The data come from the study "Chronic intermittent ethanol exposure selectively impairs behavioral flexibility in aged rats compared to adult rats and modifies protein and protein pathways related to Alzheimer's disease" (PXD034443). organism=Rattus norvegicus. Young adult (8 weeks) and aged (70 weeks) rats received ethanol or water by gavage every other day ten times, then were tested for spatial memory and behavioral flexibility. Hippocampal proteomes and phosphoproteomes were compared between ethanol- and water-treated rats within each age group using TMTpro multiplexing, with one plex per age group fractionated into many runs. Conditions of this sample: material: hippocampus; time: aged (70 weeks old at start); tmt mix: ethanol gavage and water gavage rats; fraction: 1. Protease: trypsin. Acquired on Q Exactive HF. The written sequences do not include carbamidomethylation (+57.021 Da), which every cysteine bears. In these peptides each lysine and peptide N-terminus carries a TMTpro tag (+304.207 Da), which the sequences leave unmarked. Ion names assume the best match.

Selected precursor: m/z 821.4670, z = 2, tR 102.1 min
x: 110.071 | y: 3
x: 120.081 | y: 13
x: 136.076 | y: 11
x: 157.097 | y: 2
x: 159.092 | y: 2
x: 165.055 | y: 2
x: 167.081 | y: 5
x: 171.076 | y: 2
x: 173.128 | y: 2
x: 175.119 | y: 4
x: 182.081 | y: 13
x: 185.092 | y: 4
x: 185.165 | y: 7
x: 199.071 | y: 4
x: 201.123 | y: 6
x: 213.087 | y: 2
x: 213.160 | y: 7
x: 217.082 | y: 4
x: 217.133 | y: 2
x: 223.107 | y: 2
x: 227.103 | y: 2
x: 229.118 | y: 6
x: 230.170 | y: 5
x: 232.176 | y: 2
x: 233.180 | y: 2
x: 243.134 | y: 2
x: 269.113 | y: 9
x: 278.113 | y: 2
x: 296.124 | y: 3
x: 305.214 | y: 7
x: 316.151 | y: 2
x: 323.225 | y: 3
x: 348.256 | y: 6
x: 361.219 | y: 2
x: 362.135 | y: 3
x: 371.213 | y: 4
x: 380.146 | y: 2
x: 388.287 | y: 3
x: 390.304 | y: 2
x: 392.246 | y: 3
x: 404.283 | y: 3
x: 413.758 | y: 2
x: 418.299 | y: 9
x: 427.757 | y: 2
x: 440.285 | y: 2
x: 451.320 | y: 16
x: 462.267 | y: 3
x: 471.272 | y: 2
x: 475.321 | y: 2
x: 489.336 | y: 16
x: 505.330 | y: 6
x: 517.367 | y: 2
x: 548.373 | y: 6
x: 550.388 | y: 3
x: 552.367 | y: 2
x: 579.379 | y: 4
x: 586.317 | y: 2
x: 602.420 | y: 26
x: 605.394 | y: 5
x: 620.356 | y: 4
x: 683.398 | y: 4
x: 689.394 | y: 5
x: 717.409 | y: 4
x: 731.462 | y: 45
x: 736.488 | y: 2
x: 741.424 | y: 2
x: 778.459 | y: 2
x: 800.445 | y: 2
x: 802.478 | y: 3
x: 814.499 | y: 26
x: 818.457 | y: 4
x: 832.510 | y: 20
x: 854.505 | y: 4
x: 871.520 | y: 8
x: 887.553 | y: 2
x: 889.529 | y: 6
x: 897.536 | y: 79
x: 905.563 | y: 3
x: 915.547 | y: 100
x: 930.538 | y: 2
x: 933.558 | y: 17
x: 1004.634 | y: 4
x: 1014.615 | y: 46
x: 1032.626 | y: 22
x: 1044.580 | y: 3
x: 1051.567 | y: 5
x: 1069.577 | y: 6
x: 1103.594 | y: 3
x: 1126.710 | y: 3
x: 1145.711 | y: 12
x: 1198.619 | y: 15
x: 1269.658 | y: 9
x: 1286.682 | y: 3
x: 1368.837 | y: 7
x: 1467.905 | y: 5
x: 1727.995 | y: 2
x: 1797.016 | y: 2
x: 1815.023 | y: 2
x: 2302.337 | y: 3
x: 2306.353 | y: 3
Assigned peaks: y1 182.081 | y2 269.113 | b1 418.299 | b2 489.336 | b3 602.420 | b4 731.462 | b5 832.510 | b6 933.558 | b7 1032.626 | b8 1145.711 | y3-H2O 380.146 | b5-H2O 814.499 | b6-H2O 915.547 | b7-H2O 1014.615 | a1 390.304 | a6 905.563 | a7 1004.634 | int. TV-CO 173.128 | int. VL-CO 185.165 | int. ES-H2O 199.071 | int. TV 201.123 | int. VL 213.160 | int. ES 217.082 | int. VE 229.118 | int. LE 243.134 | int. VES 316.151 | Y immonium 136.076 | intact tag 305.214
Assignment: LALETTVLVESY
Assignment confidence: firm, 99%
Molecular formula: C69[13C]7H125N13[15N]2O24 | Calculated mass: 1640.9197 Da | Mass error: -0.2 ppm | Bonds covered: 10 of 11 | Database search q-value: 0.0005 | Protein: Actin-related protein 2 (Actr2, Q5M7U6) | Neutral mass: 1640.919 Da | Peptide ends: one end was not made by the enzyme